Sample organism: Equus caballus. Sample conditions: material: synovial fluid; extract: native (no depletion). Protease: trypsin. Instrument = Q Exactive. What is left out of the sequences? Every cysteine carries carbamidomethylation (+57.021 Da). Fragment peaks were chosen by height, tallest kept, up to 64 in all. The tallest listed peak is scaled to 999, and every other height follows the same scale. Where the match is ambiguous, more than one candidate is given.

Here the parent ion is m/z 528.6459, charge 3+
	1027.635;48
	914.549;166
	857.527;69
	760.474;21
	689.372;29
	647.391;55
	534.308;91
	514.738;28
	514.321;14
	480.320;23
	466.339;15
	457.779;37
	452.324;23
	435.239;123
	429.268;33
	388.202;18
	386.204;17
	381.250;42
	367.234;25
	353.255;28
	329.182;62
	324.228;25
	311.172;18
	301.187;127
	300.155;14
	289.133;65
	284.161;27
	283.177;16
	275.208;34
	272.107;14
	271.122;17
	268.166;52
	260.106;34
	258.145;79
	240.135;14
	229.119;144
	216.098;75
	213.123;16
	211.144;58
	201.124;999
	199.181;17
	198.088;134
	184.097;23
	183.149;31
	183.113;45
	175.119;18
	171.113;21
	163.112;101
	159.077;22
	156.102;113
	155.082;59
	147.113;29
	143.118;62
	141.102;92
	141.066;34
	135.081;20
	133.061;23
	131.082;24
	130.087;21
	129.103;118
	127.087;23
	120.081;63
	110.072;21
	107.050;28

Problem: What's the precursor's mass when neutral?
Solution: It comes to 1582.916 Da, via (m/z − 1.00728) × 3.

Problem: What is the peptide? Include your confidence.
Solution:
* DIASGLIGPLIVCKK [very strong, 99%]

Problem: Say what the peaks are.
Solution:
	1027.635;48 y9
	914.549;166 y8
	857.527;69 y7
	760.474;21 y6
	689.372;29 unknown
	647.391;55 y5
	534.308;91 y4
	514.738;28 unknown
	514.321;14 y9^2
	480.320;23 unknown
	466.339;15 unknown
	457.779;37 y8^2
	452.324;23 unknown
	435.239;123 y3
	429.268;33 y7^2
	388.202;18 int. VCK
	386.204;17 unknown
	381.250;42 int. LIGP
	367.234;25 unknown
	353.255;28 unknown
	329.182;62 int. IASG
	324.228;25 int. PLI
	311.172;18 unknown
	301.187;127 unknown
	300.155;14 b3
	289.133;65 int. CK
	284.161;27 unknown
	283.177;16 unknown
	275.208;34 y2
	272.107;14 unknown
	271.122;17 unknown
	268.166;52 int. IGP
	260.106;34 int. VC
	258.145;79 int. SGL
	240.135;14 int. SGL-H2O
	229.119;144 b2
	216.098;75 int. ASG
	213.123;16 unknown
	211.144;58 int. PL
	201.124;999 a2
	199.181;17 unknown
	198.088;134 int. ASG-H2O
	184.097;23 unknown
	183.149;31 int. PL-CO
	183.113;45 unknown
	175.119;18 unknown
	171.113;21 int. GL
	163.112;101 unknown
	159.077;22 int. AS
	156.102;113 unknown
	155.082;59 int. GP
	147.113;29 y1
	143.118;62 int. GL-CO
	141.102;92 unknown
	141.066;34 int. AS-H2O
	135.081;20 unknown
	133.061;23 unknown
	131.082;24 int. AS-CO
	130.087;21 y1-NH3
	129.103;118 y1-H2O
	127.087;23 int. GP-CO
	120.081;63 unknown
	110.072;21 unknown
	107.050;28 unknown

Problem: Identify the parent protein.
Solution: Ceruloplasmin (CP, F6PQ46), residues 187 to 201.

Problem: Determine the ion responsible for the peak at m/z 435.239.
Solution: The identity of the m/z 435.239 peak is y3: the last 3 residues (CKK), charge 1+.

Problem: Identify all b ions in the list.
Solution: b2 and b3.

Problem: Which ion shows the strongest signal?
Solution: The signal at m/z 201.124 corresponds to a2, namely the first 2 residues (DI), charge 1+, minus CO.